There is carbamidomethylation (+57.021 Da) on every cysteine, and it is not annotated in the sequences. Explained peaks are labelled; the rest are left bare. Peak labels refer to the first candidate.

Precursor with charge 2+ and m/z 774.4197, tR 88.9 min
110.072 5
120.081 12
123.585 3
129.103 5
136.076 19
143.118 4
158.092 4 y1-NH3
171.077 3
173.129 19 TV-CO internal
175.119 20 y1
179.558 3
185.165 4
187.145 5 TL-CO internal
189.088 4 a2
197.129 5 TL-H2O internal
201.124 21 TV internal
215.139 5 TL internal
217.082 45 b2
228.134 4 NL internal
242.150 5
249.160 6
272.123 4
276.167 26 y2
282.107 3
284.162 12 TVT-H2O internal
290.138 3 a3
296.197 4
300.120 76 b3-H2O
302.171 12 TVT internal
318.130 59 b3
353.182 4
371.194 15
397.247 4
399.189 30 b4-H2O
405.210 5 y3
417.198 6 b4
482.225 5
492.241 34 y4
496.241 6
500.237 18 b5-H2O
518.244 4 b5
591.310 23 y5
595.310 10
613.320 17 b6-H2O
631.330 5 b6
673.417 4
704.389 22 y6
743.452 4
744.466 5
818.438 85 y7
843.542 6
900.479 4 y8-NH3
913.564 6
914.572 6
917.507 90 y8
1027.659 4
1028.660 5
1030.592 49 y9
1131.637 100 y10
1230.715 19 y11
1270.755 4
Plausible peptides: {"TDTVTLVNLVSETR": "almost certain"}
Modified residues: none | Matched intensity: 83% | Bond coverage: 12 of 13 | From protein: Lipid-A-disaccharide synthase (Pden_3909, A1B8Y1) | Residues: 305-318 | Taxon: Paracoccus denitrificans | Observed mass: 1546.825 Da

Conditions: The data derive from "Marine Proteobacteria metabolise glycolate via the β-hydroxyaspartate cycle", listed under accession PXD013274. Species of origin: Paracoccus denitrificans PD1222. Conditions of this sample: strain: PD1222; material: cells; time: mid-exponential phase; extract: SDS lysate, tryptic peptides (SP3). Protein cleavage by trypsin. Instrument of acquisition: Q Exactive.